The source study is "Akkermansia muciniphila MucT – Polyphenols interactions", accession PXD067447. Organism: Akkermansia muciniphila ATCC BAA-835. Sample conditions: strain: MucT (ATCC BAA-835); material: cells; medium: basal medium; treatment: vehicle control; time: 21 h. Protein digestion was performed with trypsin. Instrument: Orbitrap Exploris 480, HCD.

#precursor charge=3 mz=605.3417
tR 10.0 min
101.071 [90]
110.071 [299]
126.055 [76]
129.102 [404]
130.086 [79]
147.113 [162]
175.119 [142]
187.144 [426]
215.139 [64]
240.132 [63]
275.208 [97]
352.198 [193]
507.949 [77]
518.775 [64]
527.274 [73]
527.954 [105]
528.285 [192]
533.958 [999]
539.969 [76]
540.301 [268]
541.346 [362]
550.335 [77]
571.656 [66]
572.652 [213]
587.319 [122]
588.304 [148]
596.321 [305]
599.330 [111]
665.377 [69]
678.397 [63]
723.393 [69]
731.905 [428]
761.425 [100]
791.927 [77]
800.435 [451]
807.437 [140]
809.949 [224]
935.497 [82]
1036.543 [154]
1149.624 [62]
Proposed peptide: TLHGQKLTQEQFQKK (fairly high)
PTMs: none
Molecular formula: C80H132N24O24
Theoretical neutral mass: 1812.9846 Da
Mass error: +10.3 ppm
Explained intensity: 66%
Species: Akkermansia muciniphila
Observed mass: 1813.003 Da
Assigned peaks: y1 at 147.113, y2 at 275.208, y4 at 550.335, y5 at 678.397, y6 at 807.437, y7 at 935.497, y8 at 1036.543, y8^2+ at 518.775, y9 at 1149.624, y12^2+ at 731.905, y13^2+ at 800.435, y13^3+ at 533.958, y14^3+ at 571.656, b2 at 215.139, b3 at 352.198, b6 at 665.377, y1-18 at 129.102, y1-17 at 130.086, y12-17^2+ at 723.393, y13-17^2+ at 791.927, b7-17 at 761.425, a2 at 187.144, p-18^3+ at 599.330, Q immonium at 101.071, H immonium at 110.071